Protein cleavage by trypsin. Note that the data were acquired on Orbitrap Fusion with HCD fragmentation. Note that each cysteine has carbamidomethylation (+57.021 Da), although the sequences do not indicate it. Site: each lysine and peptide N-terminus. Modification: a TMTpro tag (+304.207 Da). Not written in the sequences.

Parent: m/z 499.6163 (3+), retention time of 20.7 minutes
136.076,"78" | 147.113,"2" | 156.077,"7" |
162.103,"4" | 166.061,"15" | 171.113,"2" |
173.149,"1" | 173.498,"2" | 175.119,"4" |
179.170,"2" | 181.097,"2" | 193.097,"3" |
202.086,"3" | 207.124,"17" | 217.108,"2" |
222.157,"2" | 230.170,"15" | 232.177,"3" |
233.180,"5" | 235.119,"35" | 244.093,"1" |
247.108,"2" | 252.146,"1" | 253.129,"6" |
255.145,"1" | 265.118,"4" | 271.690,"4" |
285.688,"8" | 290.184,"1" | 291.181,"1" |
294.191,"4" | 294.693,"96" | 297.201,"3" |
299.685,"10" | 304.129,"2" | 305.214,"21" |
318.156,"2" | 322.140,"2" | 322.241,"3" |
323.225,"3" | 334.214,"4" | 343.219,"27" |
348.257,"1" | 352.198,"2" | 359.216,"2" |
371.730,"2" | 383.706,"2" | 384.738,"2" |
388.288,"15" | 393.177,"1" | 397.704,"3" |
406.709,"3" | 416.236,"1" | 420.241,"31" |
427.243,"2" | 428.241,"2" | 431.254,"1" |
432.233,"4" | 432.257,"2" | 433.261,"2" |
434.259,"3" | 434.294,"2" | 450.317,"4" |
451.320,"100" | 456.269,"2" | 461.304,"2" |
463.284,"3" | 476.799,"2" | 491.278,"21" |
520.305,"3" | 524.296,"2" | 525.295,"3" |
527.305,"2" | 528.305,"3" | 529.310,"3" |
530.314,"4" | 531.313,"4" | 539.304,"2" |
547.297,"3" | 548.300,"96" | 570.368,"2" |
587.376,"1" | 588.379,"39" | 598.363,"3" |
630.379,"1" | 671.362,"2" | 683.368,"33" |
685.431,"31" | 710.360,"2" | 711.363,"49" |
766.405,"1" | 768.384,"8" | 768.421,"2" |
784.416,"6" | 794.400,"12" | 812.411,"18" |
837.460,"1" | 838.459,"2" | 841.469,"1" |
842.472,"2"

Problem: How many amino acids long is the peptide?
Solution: Its length is 8 residues.

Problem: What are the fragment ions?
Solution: 136.076 immonium Y, 207.124 internal-PH-CO, 235.119 internal-PH, 247.108 internal-YT-H2O, 265.118 internal-YT, 294.693 y2 2+, 304.129 internal-GYT-H2O, 305.214 intact tag, 322.140 internal-GYT, 343.219 y3 2+, 384.738 y4-H2O 2+, 393.177 internal-AGYT, 420.241 b1, 434.294 y1-NH3, 451.320 y1, 463.284 a2, 491.278 b2, 520.305 a3, 539.304 y7 2+, 548.300 b3, 570.368 y2-H2O, 588.379 y2, 683.368 a4, 685.431 y3, 711.363 b4, 784.416 a5, 794.400 b5-H2O, 812.411 b5

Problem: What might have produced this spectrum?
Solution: DAGYTPHK
Confidence: very high, 99%

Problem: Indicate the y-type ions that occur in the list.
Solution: y1, y2, y3 and y7.

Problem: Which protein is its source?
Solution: Putative monooxygenase p33MONOX (P33monox, Q5U2R6), residues 130 to 137 (not unique: other genes encoding it, 1).

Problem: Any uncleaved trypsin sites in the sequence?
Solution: Count: 0.

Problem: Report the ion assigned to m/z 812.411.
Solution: The peak at m/z 812.411 is the ion b5, which here means the first 5 residues (DAGYT), charge 1+.